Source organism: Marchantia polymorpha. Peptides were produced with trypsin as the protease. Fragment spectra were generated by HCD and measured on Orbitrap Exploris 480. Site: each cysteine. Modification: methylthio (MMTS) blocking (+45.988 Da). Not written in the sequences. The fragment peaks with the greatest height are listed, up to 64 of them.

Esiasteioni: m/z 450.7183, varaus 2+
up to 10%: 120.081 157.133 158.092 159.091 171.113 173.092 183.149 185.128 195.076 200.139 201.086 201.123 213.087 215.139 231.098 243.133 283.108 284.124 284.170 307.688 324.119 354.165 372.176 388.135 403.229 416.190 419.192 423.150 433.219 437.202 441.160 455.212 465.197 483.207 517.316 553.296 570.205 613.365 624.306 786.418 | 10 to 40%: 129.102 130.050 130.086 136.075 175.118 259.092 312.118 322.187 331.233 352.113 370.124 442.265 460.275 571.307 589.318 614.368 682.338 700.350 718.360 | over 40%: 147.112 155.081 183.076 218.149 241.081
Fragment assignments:
* 155.081 = a2
* 218.149 = y2
* 147.112 = y1
* 183.076 = b2
* 241.081 = internal EE-H2O
* 589.318 = y5
* 129.102 = y1-H2O
* 259.092 = internal EE
* 331.233 = y3
* 460.275 = y4
* 130.086 = y1-NH3
* 700.350 = y6-H2O
* 571.307 = y5-H2O
* 370.124 = internal EEE-H2O
* 312.118 = b3
* 442.265 = y4-H2O
* 718.360 = y6
* 200.139 = y2-H2O
* 441.160 = b4
* 284.124 = a3
* 388.135 = internal EEE
* 354.165 = internal EEL-H2O
* 243.133 = internal EL
* 201.123 = y2-NH3
* 372.176 = internal EEL
* 423.150 = b4-H2O
* 570.205 = b5
* 173.092 = internal AE-CO
* 215.139 = internal EL-CO
* 185.128 = internal LA
* 201.086 = internal AE
* 231.098 = internal EE-CO
* 157.133 = internal LA-CO
Call: (pyro)-QAEEELAK [very strong, 99%]
Mods: cyclisation to pyroglutamate on the N-terminus | Elemental formula: C38H61N9O16 | Precursor mass error: -1.8 ppm | Matched intensity: 77% | Bonds covered: 6 of 7